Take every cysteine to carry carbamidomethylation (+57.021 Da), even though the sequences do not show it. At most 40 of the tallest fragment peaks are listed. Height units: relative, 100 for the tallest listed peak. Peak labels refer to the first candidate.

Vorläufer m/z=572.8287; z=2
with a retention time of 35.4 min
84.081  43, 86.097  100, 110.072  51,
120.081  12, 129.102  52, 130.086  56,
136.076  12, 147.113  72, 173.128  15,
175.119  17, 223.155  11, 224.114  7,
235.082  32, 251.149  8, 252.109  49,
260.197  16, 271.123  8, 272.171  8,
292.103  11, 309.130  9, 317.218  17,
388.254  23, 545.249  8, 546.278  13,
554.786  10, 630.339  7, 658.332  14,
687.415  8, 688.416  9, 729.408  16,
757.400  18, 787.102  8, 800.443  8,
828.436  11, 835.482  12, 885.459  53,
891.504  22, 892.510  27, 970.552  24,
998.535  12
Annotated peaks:
  86.097 imm L/I
  147.113 y1
  130.086 y1-NH3
  885.459 b8
  129.102 y1-H2O
  84.081 imm K-NH3
  970.552 a9
  388.254 y4
  757.400 b6
  317.218 y3
  260.197 y2
  729.408 a6
  658.332 b5
  998.535 b9
  828.436 b7
  271.123 b2-NH3
  800.443 a7
  545.249 b4
  630.339 a5
Top candidate: MREQLVAGLK
How sure: secure, 99%
Other contenders: n/a
PTMs: none; Formula: C49H89N15O14S; Calculated monoisotopic mass: 1143.6434 Da; Mass error: -0.5 ppm; Explained intensity: 61%; Backbone bonds with an ion: 6 of 9; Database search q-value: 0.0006; Neutral mass: 1143.643 Da

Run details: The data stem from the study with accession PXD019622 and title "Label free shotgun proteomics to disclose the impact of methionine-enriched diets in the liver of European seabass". Sample from Dicentrarchus labrax. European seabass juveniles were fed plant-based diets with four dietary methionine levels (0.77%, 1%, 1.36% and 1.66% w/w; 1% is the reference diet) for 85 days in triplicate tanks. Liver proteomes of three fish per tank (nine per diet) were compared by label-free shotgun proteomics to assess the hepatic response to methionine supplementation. Recorded for this sample: material: liver; time: 85 days of feeding. The protein sample was treated with trypsin for digestion. The measurements were made on Q Exactive.